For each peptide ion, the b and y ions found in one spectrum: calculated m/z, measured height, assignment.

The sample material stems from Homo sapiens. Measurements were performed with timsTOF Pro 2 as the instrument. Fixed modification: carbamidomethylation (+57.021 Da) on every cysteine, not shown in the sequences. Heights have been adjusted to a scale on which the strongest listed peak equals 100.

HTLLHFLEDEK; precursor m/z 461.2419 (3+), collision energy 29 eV
239.114; 53 b2 / 276.155; 48 y2 / 301.674; 51 b5(2+) / 352.198; 82 b3 / 375.208; 48 b6(2+) /
391.182; 85 y3 / 431.750; 34 b7(2+) / 459.222; 47 y7(2+) / 465.282; 100 b4 / 520.225; 81 y4 /
553.785; 36 b9(2+) / 602.341; 64 b5 / 618.306; 8 b10(2+) / 633.309; 27 y5 / 749.409; 27 b6 /
780.377; 28 y6 / 917.436; 40 y7 / 1030.520; 10 y8 / 1106.563; 9 b9

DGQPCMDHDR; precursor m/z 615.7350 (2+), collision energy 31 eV
301.114; 27 b3 / 427.205; 19 y3 / 542.232; 19 y4 / 558.198; 28 b5 / 673.272; 30 y5 /
689.238; 32 b6 / 804.265; 20 b7 / 833.303; 56 y6 / 930.356; 100 y7 / 1056.351; 20 b9 /
1058.414; 17 y8

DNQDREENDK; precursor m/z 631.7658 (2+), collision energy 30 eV
230.077; 100 b2 / 262.140; 68 y2 / 376.183; 16 y3 / 629.264; 51 b5 / 634.268; 45 y5 /
758.306; 36 b6 / 790.369; 70 y6 / 887.349; 74 b7 / 905.396; 75 y7 / 1116.419; 38 b9

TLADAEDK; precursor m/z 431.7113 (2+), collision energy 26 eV
262.140; 71 y2 / 286.176; 22 b3 / 391.182; 12 y3 / 401.203; 26 b4 / 462.219; 35 y4 /
577.246; 69 y5 / 648.284; 100 y6 / 761.368; 36 y7

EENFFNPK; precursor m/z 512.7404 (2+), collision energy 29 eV
244.166; 74 y2 / 259.092; 29 b2 / 358.208; 46 y3 / 373.135; 27 b3 / 505.277; 100 y4 /
520.204; 27 b4 / 652.345; 95 y5 / 766.388; 42 y6 / 895.431; 22 y7

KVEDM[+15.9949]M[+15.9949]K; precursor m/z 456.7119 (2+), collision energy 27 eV
294.148; 100 y2 / 357.213; 67 b3 / 441.184; 43 y3 / 472.240; 78 b4 / 556.211; 78 y4 /
619.276; 53 b5 / 685.253; 86 y5 / 784.322; 20 y6

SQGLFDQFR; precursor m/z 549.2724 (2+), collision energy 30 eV
216.098; 22 b2 / 273.119; 45 b3 / 322.187; 27 y2 / 386.203; 38 b4 / 450.246; 55 y3 /
533.272; 21 b5 / 565.273; 100 y4 / 648.299; 20 b6 / 712.341; 68 y5 / 825.425; 14 y6 /
882.447; 55 y7

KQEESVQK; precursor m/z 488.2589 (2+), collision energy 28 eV
257.161; 79 b2 / 374.240; 96 y3 / 386.203; 43 b3 / 461.272; 82 y4 / 515.246; 28 b4 /
590.314; 79 y5 / 602.278; 64 b5 / 701.346; 100 b6 / 719.357; 32 y6 / 829.405; 14 b7 /
847.416; 57 y7

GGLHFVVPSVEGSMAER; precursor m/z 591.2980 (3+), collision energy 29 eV
304.162; 45 y2 / 365.193; 41 b4 / 375.199; 13 y3 / 404.229; 59 b8(2+) / 439.705; 53 y8(2+) /
447.745; 95 b9(2+) / 497.279; 71 b10(2+) / 506.239; 72 y4 / 512.262; 14 b5 / 531.748; 77 y10(2+) /
593.271; 14 y5 / 611.330; 58 b6 / 650.293; 100 y6 / 710.398; 43 b7 / 779.335; 41 y7 /
878.404; 37 y8 / 894.483; 29 b9 / 965.436; 28 y9

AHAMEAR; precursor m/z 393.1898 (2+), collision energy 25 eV
209.103; 30 b2 / 246.156; 22 y2 / 280.140; 12 b3 / 375.199; 24 y3 / 411.181; 13 b4 /
506.239; 29 y4 / 540.224; 20 b5 / 577.276; 100 y5 / 714.335; 6 y6